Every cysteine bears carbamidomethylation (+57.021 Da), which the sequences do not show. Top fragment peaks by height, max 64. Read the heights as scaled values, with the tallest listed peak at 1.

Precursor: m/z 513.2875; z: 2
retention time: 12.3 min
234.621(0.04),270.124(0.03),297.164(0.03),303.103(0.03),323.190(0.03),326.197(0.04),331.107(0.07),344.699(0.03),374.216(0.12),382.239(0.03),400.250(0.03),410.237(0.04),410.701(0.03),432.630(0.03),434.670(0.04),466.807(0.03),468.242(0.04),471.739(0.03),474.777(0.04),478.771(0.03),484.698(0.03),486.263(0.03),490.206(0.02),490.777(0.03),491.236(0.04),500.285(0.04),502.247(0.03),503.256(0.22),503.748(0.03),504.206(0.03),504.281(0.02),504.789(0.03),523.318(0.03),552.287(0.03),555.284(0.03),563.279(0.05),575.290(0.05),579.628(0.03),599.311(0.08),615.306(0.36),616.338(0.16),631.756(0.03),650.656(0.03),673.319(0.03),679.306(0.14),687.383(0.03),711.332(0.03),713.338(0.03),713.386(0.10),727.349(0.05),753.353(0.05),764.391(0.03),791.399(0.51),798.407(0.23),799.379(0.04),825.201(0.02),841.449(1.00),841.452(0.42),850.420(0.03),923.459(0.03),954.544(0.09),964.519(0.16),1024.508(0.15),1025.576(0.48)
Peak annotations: 1025.58 is parent, 841.45 is y(8), 503.26 is y(4), 616.34 is y(5), 374.22 is y(3), 954.54 is y(9), 599.31 is y(5)-NH3, 410.24 is b(5), 687.38 is y(6), 523.32 is b(6), 504.28 is parent-H2O^2
Possible sequences:
1. AIAT[Dehydrated]AIEQAR [strong]
Backbone bonds with an ion: 6 of 9; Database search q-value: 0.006; Source protein: UDP-N-acetylmuramoyl-L-alanyl-D-glutamate--2,6-diaminopimelate ligase (murE, B2UPL3); Location: 446-455; Organism: Akkermansia muciniphila; Measured neutral mass: 1024.560 Da; Stretches of unproven order: A3-T4, Q8-R10

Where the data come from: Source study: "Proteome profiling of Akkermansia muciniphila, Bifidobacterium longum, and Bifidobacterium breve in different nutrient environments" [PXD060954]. Organism(s): Akkermansia muciniphila ATCC BAA-835. Sample conditions: strain: ATCC BAA-835; treatment: monoculture; medium: BHI base medium; material: cell pellet; time: 24 h. The sample was digested using trypsin. Data acquired on timsTOF Pro.